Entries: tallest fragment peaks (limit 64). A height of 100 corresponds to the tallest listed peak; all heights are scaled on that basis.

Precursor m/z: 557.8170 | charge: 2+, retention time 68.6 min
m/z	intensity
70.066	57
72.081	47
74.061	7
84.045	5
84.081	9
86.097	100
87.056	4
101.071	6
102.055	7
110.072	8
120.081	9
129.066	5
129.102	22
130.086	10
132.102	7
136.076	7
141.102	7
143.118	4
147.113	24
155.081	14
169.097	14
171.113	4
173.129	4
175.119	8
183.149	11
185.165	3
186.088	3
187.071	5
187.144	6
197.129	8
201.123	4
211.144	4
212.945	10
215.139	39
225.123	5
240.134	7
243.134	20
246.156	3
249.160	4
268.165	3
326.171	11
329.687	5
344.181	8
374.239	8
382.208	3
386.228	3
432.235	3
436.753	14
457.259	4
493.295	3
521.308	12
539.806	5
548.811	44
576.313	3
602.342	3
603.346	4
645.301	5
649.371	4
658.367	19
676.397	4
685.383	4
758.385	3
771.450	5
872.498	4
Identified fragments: y1+ at 147.11, y4+ at 374.24, y5+ at 521.31, y6+ at 658.37, y6++ at 329.69, y7+ at 771.45, y7++ at 386.23, y8+ at 872.50, y8++ at 436.75, y9++ at 493.30, b2+ at 243.13, b3+ at 344.18, y1-H2O+ at 129.10, y1-NH3+ at 130.09, b2-H2O+ at 225.12, b3-H2O+ at 326.17, b5-H2O+ at 576.31, a1+ at 102.06, a2+ at 215.14, prec-H2O++ at 548.81, int GI-CO at 143.12, int GI at 171.11, imm T at 74.06, imm E-H2O at 84.05, imm K-NH3 at 84.08, imm L/I at 86.10, imm H at 110.07, imm F at 120.08
ID: ELTIHFGGIK
Confidence in the match: confident
Mods: none
Monoisotopic mass: 1113.6182 Da
Matched intensity: 59%
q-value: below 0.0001
Protein match: Fatty acid synthase subunit beta, fungi type (CNAG_02099, J9VVH4)
Location: 1741-1750
Stretches of unproven order: G7-I9

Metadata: In terms of species, the sample is from Cryptococcus neoformans VNI. Experimental condition: strain: clinical isolate 2807 (VNI); material: cytoplasmic protein extract of yeast cells; medium: minimal medium. Digestion: trypsin. The measurements were made on Q Exactive HF.